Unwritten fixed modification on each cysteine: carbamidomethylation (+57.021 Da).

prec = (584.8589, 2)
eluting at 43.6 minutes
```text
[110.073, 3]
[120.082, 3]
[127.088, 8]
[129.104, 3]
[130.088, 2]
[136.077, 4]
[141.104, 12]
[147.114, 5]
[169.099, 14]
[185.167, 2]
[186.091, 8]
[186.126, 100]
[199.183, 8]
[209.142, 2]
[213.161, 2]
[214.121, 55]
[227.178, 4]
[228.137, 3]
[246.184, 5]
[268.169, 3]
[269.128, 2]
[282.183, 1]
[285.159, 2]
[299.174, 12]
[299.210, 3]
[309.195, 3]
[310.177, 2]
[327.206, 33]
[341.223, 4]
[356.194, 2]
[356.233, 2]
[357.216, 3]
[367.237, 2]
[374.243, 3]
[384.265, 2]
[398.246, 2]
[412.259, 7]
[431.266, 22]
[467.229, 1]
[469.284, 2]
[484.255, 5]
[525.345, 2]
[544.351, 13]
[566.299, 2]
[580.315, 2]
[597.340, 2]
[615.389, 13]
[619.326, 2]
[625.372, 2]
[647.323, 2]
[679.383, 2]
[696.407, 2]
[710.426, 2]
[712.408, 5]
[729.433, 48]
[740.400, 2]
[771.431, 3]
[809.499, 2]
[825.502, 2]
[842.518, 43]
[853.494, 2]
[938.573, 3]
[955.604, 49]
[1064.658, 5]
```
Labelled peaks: y1-H2O 129.104; y1-NH3 130.088; y1 147.114; int. VL-CO 185.167; int. NA 186.091; a2 186.126; int. LI-CO 199.183; int. VL 213.161; b2 214.121; int. LI 227.178; int. IN 228.137; y2 246.184; int. GQV 285.159; int. INA 299.174; a3 299.210; b3-H2O 309.195; b3-NH3 310.177; b3 327.206; int. LIN 341.223; int. NALG 356.194; y3-H2O 356.233; y3-NH3 357.216; y3 374.243; int. LGQV 398.246; int. LINA 412.259; y4 431.266; y5 544.351; y6 615.389; b6 625.372; y7-NH3 712.408; y7 729.433; y8 842.518; y9-NH3 938.573; y9 955.604
Interpretation: NVLINALGQVK (secure, 99%)
Modified residues: none; Monoisotopic mass: 1167.6976 Da; Protein: Dual specificity mitogen-activated protein kinase kinase 6 (MAP2K6, P52564); Protein positions: 184-194; Organism: Homo sapiens; Neutral mass: 1167.703 Da

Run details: The origin of the sample is Homo sapiens. Fragmentation mode: HCD.